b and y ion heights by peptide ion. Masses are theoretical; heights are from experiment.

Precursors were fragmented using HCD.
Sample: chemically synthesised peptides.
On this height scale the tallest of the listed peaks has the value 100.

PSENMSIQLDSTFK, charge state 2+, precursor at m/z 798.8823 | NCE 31
147.113	17	y1
185.092	39	b2
294.181	26	y2
314.135	24	b3
395.229	11	y3
428.178	42	b4
482.261	50	y4
559.218	24	b5
597.288	37	y5
646.250	11	b6
710.372	43	y6
838.430	59	y7
887.393	7	b8
951.515	45	y8
1000.477	5	b9
1038.547	100	y9
1115.504	8	b10
1169.587	31	y10
1283.630	32	y11
1412.673	21	y12
1499.705	30	y13

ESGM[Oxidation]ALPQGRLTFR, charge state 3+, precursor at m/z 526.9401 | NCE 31
175.119	2	y1
217.082	1	b2
274.103	1	b3
375.224	2	y6++
421.139	1	b4
423.235	1	y3
439.254	2	y7++
487.780	100	y8++
492.176	1	b5
536.319	1	y4
544.322	30	y9++
579.841	55	y10++
653.358	4	y11++
681.869	12	y12++
725.385	3	y13++

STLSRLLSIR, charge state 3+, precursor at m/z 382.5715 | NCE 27
175.119	4	y1
189.087	7	b2
273.156	1	b5++
288.203	1	y2
302.171	1	b3
375.235	5	y3
379.256	1	y6++
422.772	33	y7++
479.314	100	y8++
488.319	2	y4
529.838	19	y9++
545.304	1	b5
601.403	3	y5
658.388	1	b6
771.472	1	b7

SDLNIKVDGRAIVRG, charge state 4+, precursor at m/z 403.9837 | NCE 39
203.066	5	b2
364.730	100	y7++
422.243	18	y8++
444.293	6	y4
471.778	32	y9++
515.330	18	y5
535.825	53	y10++
592.367	19	y11++
649.389	13	y12++